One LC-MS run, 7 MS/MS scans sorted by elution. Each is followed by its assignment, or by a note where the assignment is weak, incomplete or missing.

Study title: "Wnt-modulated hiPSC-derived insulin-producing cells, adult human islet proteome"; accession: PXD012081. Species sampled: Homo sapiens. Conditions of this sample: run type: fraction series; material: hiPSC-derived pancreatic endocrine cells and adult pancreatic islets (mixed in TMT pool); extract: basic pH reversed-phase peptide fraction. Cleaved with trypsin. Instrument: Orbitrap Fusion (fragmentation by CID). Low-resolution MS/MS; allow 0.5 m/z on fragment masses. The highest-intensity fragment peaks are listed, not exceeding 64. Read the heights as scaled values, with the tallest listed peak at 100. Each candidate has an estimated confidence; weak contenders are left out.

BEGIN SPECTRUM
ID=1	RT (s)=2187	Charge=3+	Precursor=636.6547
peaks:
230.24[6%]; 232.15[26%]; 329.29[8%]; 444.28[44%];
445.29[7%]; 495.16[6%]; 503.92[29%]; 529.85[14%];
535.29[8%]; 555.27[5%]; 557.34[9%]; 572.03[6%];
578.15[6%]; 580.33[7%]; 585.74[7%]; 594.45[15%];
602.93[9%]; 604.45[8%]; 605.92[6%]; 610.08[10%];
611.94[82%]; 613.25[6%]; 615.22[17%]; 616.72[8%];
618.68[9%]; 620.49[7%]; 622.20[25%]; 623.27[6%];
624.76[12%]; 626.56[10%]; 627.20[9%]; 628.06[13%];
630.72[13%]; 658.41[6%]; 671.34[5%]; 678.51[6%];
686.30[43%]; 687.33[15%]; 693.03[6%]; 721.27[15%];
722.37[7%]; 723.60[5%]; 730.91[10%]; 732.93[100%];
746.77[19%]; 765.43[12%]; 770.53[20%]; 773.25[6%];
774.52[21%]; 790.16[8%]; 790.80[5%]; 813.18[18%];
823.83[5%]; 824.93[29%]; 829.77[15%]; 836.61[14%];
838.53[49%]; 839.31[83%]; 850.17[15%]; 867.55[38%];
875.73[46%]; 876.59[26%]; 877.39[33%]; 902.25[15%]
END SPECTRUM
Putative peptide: [TMT6plex]-VDLESEREVSSSEGR
Conf.: confident, 99%
Formula: C74[13C]4H131N22[15N]O32
Error: -0.6 ppm
Explained intensity: 57%
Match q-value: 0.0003
Assignments:
mz,ion
232.15,y2
329.29,b1
444.28,b2
445.29,b2 M+1
503.92,y9(2+)
529.85,b7(2+)
535.29,y5
557.34,b3
594.45,b8(2+)
611.94,y11(2+)
622.20,y6
623.27,y6 M+1
630.72,prec-18(3+)
686.30,b4
721.27,y7
722.37,y7 M+1
730.91,b11(2+)
732.93,y13(2+)
765.43,b12-18(2+)
773.25,b5
774.52,b12(2+)
790.16,y14(2+)
839.31,b13(2+)
850.17,y8
867.55,b14(2+)
902.25,b6

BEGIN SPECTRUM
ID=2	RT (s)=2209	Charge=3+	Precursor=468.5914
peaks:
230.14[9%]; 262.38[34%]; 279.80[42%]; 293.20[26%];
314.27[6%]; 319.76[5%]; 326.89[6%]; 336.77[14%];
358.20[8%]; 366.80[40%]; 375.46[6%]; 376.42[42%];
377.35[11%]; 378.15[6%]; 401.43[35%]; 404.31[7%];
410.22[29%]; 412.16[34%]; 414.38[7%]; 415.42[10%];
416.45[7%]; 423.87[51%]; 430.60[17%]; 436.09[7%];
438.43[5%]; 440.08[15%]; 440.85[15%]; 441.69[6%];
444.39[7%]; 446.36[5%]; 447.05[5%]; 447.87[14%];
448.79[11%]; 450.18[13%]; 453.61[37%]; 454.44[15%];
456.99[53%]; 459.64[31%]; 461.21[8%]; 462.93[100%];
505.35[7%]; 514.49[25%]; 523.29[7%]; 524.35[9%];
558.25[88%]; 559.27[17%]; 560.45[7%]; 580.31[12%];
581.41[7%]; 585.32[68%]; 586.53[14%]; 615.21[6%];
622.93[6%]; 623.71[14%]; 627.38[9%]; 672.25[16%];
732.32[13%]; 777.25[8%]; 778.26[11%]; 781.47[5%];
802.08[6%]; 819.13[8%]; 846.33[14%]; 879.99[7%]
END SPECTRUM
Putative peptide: [TMT6plex]-QVQFNPGQTR
Conf.: confident, 99%
Formula: C58[13C]4H99N18[15N]O18
Error: +0.3 ppm
Explained intensity: 35%
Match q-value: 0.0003
Assignments:
mz,ion
279.80,y5(2+)
336.77,y6(2+)
358.20,b1
366.80,b4(2+)
410.22,y7(2+)
423.87,b5(2+)
461.21,y4
558.25,y5
559.27,y5 M+1
585.32,b3
615.21,b9(2+)
672.25,y6
732.32,b4
846.33,b5

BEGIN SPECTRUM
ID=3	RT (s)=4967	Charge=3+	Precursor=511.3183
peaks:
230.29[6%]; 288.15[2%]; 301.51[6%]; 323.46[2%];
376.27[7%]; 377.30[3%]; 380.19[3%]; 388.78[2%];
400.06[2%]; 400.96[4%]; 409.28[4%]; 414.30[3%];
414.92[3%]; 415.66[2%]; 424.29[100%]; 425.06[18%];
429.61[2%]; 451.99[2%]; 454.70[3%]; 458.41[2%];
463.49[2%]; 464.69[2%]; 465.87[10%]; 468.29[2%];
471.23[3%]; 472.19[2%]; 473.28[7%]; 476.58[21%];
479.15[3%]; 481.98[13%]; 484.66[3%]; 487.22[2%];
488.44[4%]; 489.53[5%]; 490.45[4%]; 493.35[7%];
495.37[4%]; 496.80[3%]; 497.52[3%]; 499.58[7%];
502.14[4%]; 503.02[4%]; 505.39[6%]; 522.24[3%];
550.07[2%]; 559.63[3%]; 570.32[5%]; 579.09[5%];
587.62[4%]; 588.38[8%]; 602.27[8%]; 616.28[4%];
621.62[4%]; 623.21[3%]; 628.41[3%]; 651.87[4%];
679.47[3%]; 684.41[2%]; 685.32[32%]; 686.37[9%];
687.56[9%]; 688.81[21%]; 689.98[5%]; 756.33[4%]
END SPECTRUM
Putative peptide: [TMT6plex]-ALRDFNIPK[TMT6plex]
Conf.: tentative, 40%
Also possible: [TMT6plex]-RTEK[TMT6plex]SPSLR [doubtful, 10%]
More than one peptide fits the precursor and some of the fragments.
Assignments (first sequence):
mz,ion
376.27,y1
414.30,b2
424.29,y5(2+)
473.28,y2
481.98,y6(2+)
570.32,b3
685.32,b4
686.37,b4 M+1

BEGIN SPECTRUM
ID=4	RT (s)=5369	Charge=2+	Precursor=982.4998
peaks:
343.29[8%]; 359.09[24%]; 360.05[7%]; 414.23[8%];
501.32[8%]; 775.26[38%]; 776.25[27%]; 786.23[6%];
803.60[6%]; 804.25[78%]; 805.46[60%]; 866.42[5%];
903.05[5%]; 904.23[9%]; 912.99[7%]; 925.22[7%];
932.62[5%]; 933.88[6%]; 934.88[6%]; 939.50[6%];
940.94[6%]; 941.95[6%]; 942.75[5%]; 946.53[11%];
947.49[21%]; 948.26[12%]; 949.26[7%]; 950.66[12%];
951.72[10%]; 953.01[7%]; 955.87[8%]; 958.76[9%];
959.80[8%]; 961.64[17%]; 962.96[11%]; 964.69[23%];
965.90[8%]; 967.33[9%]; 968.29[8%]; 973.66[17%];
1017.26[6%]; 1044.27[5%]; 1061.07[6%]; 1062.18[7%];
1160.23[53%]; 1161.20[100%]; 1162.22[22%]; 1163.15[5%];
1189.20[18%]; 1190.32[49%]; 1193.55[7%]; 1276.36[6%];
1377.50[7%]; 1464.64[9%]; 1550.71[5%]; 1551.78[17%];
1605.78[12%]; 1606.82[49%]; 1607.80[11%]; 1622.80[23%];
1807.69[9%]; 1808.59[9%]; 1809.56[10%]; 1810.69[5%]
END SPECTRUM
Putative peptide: [TMT6plex]-LASSTDGSLQPFGDSPR
Conf.: confident, 99%
Formula: C81[13C]4H135N22[15N]O30
Error: +0.0 ppm
Explained intensity: 27%
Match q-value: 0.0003
Assignments:
mz,ion
343.29,b1
359.09,y3
360.05,y3 M+1
414.23,b2
501.32,b3
775.26,y7
786.23,b6-18
804.25,b6
973.66,prec-18(2+)
1160.23,y11
1550.71,y15
1605.78,b14

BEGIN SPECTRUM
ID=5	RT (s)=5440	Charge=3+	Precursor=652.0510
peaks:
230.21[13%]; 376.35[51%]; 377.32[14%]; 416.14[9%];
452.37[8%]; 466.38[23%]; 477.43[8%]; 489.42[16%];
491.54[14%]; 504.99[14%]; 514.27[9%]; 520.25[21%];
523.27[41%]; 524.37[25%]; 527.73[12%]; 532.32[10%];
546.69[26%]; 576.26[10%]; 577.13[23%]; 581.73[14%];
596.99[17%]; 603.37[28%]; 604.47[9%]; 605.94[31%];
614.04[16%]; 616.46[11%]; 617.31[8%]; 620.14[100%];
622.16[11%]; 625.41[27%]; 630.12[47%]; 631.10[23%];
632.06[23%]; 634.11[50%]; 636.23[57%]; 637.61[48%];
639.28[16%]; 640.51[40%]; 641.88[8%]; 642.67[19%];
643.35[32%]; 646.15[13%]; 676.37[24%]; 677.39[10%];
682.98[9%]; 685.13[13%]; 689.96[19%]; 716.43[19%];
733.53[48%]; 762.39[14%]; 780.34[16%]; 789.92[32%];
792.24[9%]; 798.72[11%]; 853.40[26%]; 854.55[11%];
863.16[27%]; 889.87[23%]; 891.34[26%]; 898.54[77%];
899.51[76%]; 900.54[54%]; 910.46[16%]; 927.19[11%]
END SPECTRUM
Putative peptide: [TMT6plex]-SK[TMT6plex]QEC[Carbamidomethyl]FLNLK[TMT6plex]
Conf.: confident, 99%
Formula: C79[13C]12H151N18[15N]3O23S
Error: -0.7 ppm
Explained intensity: 25%
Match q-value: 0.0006
Assignments:
mz,ion
376.35,y1
377.32,y1 M+1
466.38,b4(2+)
489.42,y2
577.13,y7(2+)
603.37,y3
604.47,y3 M+1
620.14,b6(2+)
646.15,prec-18(3+)
676.37,b7(2+)
716.43,y4
733.53,b8(2+)
789.92,b9(2+)

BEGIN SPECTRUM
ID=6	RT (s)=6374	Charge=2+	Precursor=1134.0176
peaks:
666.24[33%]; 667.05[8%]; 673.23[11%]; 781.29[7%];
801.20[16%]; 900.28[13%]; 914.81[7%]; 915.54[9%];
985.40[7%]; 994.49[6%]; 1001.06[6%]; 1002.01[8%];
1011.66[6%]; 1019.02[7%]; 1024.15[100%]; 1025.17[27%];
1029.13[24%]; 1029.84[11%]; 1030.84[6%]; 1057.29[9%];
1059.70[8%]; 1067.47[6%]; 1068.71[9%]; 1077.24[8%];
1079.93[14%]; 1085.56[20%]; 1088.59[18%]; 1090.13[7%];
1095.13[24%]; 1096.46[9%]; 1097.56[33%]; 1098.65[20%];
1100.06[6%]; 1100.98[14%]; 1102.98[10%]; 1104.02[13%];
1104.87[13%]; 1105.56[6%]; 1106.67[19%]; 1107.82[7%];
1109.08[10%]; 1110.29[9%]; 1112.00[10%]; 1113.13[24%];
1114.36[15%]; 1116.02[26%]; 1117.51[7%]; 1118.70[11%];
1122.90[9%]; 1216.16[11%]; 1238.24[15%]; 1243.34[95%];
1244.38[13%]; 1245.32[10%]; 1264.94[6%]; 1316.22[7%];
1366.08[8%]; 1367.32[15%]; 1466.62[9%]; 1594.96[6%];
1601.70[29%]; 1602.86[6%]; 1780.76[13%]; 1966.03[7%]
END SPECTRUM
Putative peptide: [TMT6plex]-AGEGEQVEVDGWDC[Carbamidomethyl]SFPR
Conf.: fairly confident, 90%
Formula: C94[13C]4H144N25[15N]O34S
Error: +1.9 ppm
Explained intensity: 45%
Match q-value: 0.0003
Assignments:
mz,ion
666.24,y5
667.05,y5 M+1
673.23,b5
781.29,y6
801.20,b6
900.28,b7
1024.15,y8
1025.17,y8 M+1
1029.13,b8
1238.24,y10
1243.34,b10
1244.38,b10 M+1
1367.32,y11
1466.62,y12
1601.70,b13
1602.86,b13 M+1
1780.76,y15

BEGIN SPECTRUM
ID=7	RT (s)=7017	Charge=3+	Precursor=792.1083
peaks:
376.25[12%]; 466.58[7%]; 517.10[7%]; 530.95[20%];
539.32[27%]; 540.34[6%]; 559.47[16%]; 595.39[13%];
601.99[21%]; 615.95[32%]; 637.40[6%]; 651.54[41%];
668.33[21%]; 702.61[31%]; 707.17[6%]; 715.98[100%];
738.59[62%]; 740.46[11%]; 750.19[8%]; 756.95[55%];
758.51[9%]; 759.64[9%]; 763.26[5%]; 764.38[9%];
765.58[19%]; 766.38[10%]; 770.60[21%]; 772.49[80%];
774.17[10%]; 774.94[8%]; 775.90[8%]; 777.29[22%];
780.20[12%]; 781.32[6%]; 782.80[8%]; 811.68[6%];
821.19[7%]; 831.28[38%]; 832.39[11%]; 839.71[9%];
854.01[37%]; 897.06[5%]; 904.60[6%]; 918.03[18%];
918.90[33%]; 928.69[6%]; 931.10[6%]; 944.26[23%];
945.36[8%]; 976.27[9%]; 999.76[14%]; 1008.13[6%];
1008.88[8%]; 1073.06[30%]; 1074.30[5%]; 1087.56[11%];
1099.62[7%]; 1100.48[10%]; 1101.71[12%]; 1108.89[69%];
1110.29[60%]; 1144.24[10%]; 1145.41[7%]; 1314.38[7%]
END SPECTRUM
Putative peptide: [TMT6plex]-ENTK[TMT6plex]EGLAELYEYK[TMT6plex]
Conf.: confident, 99%
Formula: C99[13C]12H175N20[15N]3O33
Error: -0.2 ppm
Explained intensity: 43%
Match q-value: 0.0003
Assignments:
mz,ion
376.25,y1
530.95,b5(2+)
539.32,y2
540.34,y2 M+1
559.47,b6(2+)
615.95,b7(2+)
651.54,b8(2+)
668.33,y3
715.98,b9(2+)
772.49,b10(2+)
831.28,y4
832.39,y4 M+1
854.01,b11(2+)
918.90,b12(2+)
944.26,y5
945.36,y5 M+1
1008.88,y13(2+)
1099.62,b6-18
1100.48,b6-17